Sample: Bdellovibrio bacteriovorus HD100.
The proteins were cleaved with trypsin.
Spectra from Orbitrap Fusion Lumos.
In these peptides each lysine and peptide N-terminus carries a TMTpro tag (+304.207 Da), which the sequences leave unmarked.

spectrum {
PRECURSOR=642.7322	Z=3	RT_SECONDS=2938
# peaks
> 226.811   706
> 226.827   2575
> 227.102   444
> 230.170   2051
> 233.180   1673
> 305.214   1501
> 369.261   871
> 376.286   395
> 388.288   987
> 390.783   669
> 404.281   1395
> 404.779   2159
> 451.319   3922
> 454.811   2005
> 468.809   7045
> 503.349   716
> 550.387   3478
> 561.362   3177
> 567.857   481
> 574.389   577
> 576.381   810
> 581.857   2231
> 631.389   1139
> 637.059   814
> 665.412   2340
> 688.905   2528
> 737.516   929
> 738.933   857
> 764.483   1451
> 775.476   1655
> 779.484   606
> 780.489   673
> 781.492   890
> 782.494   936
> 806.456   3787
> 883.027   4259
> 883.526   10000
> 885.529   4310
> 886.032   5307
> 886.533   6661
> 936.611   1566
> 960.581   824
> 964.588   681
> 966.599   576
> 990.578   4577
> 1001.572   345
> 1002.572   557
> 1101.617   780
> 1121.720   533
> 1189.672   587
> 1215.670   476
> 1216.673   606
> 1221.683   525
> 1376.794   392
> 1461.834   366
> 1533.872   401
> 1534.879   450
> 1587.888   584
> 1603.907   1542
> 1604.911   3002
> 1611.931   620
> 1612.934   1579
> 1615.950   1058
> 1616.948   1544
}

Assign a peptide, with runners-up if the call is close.
1. KAQPEVDVK (99%)

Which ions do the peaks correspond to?
468.809 b3(2+), 990.578 y6, 451.319 y1, 550.387 y2, 688.905 b7(2+), 665.412 y3, 581.857 b5(2+), 404.779 b2(2+), 936.611 b3, 305.214 cleaved tag, 764.483 y4, 631.389 b6(2+), 737.516 b1, 369.261 b1(2+), 637.059 p-NH3(3+), 1101.617 y7-NH3, 1189.672 y8, 1376.794 b7

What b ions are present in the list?
b1, b2, b3, b5, b6 and b7.